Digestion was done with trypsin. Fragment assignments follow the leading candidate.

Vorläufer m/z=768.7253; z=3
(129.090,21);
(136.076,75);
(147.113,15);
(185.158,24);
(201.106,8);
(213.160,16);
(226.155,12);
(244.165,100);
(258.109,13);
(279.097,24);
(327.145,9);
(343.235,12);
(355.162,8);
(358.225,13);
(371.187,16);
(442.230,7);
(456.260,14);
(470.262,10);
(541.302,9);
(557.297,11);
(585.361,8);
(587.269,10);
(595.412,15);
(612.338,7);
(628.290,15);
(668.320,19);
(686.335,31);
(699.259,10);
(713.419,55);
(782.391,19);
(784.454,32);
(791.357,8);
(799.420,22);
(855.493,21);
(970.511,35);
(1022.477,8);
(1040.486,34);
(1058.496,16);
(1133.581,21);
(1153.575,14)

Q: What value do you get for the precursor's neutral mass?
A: Taking the proton mass 1.00728 off the m/z and then multiplying by 3 gives 2303.154 Da.

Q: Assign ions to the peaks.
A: 147.113 [y1], 244.165 [y2], 343.235 [y3], 585.361 [y5], 713.419 [y7], 784.454 [y8], 855.493 [y9], 970.511 [y10], 1133.581 [y11], 213.160 [b2], 557.297 [b5], 686.335 [b6], 799.420 [b7], 1058.496 [b10], 226.155 [y2-H2O], 668.320 [b6-H2O], 782.391 [b7-NH3], 1040.486 [b10-H2O], 1153.575 [b11-H2O], 258.109 [internal-DAA], 279.097 [internal-YD], 136.076 [Y immonium]

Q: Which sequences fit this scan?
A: VLENTEIGDSIYDAAGAELVPK
Estimated confidence: 99%
Competing matches: none